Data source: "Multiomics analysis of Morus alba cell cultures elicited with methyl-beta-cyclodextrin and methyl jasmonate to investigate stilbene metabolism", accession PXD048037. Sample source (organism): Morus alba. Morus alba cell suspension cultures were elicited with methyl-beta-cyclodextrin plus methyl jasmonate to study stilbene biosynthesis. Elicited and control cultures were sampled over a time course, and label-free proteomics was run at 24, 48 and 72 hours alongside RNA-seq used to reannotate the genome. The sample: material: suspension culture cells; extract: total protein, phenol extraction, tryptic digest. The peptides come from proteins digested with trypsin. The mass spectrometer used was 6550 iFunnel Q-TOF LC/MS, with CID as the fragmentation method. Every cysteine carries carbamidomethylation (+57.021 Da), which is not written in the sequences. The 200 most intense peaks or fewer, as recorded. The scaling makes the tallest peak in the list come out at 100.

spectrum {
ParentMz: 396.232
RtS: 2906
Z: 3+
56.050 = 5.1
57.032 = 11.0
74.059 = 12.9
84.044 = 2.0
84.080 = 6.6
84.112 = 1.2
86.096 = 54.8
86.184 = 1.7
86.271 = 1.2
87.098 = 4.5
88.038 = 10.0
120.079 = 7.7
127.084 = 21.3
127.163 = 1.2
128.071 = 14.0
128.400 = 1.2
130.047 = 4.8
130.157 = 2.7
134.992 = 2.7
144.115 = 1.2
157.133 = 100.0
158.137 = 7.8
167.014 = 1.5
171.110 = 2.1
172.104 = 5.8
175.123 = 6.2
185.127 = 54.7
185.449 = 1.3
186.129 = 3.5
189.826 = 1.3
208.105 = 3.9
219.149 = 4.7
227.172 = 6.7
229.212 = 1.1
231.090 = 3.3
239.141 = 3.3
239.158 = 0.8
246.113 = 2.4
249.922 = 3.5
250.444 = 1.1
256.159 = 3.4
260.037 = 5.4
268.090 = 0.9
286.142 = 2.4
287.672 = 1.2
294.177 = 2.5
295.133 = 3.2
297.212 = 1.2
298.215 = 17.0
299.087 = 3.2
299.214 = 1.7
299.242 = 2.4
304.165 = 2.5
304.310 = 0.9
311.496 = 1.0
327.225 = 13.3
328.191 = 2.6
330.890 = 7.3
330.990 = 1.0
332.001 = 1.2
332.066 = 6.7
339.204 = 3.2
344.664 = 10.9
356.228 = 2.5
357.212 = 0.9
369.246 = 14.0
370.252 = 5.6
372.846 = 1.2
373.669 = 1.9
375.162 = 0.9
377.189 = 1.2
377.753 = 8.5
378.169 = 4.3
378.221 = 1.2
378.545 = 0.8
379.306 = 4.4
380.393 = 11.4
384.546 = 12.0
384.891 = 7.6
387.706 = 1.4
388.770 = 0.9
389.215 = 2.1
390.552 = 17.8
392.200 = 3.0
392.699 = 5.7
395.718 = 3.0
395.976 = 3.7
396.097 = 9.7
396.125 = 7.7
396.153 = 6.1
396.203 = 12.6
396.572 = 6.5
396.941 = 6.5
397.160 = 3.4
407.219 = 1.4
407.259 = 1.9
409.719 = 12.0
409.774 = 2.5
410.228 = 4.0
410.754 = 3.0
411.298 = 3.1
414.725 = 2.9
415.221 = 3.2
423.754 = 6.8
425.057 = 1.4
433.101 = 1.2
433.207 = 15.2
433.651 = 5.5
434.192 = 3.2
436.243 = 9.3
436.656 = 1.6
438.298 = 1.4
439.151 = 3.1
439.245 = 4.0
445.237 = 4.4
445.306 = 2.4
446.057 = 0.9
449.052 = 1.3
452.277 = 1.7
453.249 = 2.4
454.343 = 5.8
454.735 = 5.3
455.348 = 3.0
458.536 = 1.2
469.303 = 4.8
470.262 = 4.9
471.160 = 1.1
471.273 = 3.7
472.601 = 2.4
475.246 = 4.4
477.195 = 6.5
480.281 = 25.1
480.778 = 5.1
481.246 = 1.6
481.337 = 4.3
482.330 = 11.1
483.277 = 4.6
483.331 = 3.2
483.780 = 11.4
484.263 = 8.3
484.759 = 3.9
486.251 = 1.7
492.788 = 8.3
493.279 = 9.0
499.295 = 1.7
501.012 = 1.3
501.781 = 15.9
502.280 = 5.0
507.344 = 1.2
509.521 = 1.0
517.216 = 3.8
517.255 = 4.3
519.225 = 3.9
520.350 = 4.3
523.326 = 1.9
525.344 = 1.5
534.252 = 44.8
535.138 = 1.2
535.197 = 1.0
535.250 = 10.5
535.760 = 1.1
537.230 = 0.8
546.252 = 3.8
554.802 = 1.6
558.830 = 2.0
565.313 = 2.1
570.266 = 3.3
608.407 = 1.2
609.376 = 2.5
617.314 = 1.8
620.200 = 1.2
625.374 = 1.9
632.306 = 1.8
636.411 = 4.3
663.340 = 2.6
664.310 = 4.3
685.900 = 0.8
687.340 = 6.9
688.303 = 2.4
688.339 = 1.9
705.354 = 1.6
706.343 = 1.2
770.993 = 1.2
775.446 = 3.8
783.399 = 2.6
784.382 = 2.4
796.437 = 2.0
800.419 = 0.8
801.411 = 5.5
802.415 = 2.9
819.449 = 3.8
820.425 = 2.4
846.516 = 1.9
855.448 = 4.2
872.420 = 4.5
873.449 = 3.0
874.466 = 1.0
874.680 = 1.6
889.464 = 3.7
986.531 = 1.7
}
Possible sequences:
#1 ALLALK(+43.01)TEER (90%)
Bond coverage: 7 of 9
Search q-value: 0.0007
Annotated peaks: 74.059 -> imm. T, 84.044 -> imm. E-H2O, 86.096 -> imm. L/I, 87.098 -> imm. L/I iso1, 157.133 -> a2, 158.137 -> a2 iso1, 185.127 -> b2, 186.129 -> b2 iso1, 227.172 -> internal-LL, 298.215 -> b3, 304.165 -> y2, 327.225 -> b6++, 344.664 -> y5-NH3++, 356.228 -> internal-ALK(+43.01), 369.246 -> b4, 370.252 -> b4 iso1, 390.552 -> prec-NH3+++, 409.719 -> y6++, 411.298 -> internal-LLAL, 433.207 -> y3, 436.243 -> y7-H2O++, 445.237 -> y7++, 482.330 -> b5, 483.331 -> b5 iso1, 501.781 -> y8++, 502.280 -> y8++ iso1, 517.216 -> y4-NH3, 534.252 -> y4, 535.250 -> y4 iso1, 636.411 -> b6-NH3, 687.340 -> y5-H2O, 688.339 -> y5-H2O iso1, 705.354 -> y5, 800.419 -> y6-H2O, 801.411 -> y6-NH3, 802.415 -> y6-NH3 iso1, 889.464 -> y7